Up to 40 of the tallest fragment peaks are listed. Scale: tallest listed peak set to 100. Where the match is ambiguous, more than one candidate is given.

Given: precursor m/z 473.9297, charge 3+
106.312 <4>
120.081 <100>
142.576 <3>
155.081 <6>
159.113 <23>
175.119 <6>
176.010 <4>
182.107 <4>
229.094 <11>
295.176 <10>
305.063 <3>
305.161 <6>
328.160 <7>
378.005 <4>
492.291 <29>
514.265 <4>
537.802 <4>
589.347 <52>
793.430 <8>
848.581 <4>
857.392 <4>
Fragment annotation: y1 +R 175.119 | y4 +GIF 492.291 | y5 +P 589.347 | y5^2 295.176 | y7 +GF 793.430 | b5 514.265 | y2-NH3 305.161 | a2 159.113 | int. PG 155.081 | int. NN 229.094 | int. VNN 328.160 | imm. F 120.081
Plausible peptides:
#1 SVNNVLGFPGIFR, probability 90%
Modifications: none | Matched intensity: 89% | Cleavages seen: 5 of 12 | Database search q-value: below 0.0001 | Protein: NAD-dependent malic enzyme 1 (mleA, P54572) | Protein positions: 370-382 | Neutral mass: 1418.767 Da | Residues the ladder does not order: S1-V5, G7-F8, G10-F12

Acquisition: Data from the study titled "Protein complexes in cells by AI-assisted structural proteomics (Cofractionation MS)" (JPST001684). Organism(s): Bacillus subtilis subsp. subtilis str. 168. The sample: strain: 168. Protein cleavage by trypsin. Acquisition was done on Q Exactive.